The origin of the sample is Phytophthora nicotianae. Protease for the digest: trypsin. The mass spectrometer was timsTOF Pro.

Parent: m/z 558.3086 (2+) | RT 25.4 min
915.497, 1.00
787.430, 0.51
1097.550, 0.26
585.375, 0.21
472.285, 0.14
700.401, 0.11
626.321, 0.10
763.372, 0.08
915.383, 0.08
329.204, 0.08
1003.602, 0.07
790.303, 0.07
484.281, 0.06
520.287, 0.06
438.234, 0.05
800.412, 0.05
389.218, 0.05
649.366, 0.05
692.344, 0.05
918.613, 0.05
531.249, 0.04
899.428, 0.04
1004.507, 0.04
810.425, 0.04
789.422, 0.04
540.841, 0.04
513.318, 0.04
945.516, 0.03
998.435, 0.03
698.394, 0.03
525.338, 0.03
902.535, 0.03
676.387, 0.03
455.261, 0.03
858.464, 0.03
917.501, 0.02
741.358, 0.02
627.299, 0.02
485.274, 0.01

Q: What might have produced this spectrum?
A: SLGASDIPSLR
Match confidence: confident
Also possible: none close

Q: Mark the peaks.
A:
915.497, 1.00 [y9]
787.430, 0.51 [y7]
1097.550, 0.26 [unassigned]
585.375, 0.21 [y5]
472.285, 0.14 [y4]
700.401, 0.11 [y6]
626.321, 0.10 [b7-H2O]
763.372, 0.08 [unassigned]
915.383, 0.08 [unassigned]
329.204, 0.08 [unassigned]
1003.602, 0.07 [unassigned]
790.303, 0.07 [unassigned]
484.281, 0.06 [unassigned]
520.287, 0.06 [unassigned]
438.234, 0.05 [unassigned]
800.412, 0.05 [unassigned]
389.218, 0.05 [unassigned]
649.366, 0.05 [unassigned]
692.344, 0.05 [unassigned]
918.613, 0.05 [unassigned]
531.249, 0.04 [b6]
899.428, 0.04 [unassigned]
1004.507, 0.04 [unassigned]
810.425, 0.04 [unassigned]
789.422, 0.04 [unassigned]
540.841, 0.04 [unassigned]
513.318, 0.04 [unassigned]
945.516, 0.03 [unassigned]
998.435, 0.03 [unassigned]
698.394, 0.03 [unassigned]
525.338, 0.03 [unassigned]
902.535, 0.03 [unassigned]
676.387, 0.03 [unassigned]
455.261, 0.03 [y4-NH3]
858.464, 0.03 [y8]
917.501, 0.02 [unassigned]
741.358, 0.02 [unassigned]
627.299, 0.02 [unassigned]
485.274, 0.01 [unassigned]

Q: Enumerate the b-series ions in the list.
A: b6.

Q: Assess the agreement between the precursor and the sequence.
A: Theory gives m/z 558.3064; the error is then +3.9 ppm.

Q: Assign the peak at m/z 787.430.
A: The identity of the m/z 787.430 peak is y7: the last 7 residues (SDIPSLR), charge 1+.

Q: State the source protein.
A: 26S proteasome non-ATPase regulatory subunit 8 A (AM587_10014919, A0A0W8C3J6), residues 238 to 248; the same sequence is also encoded elsewhere (other genes: 2).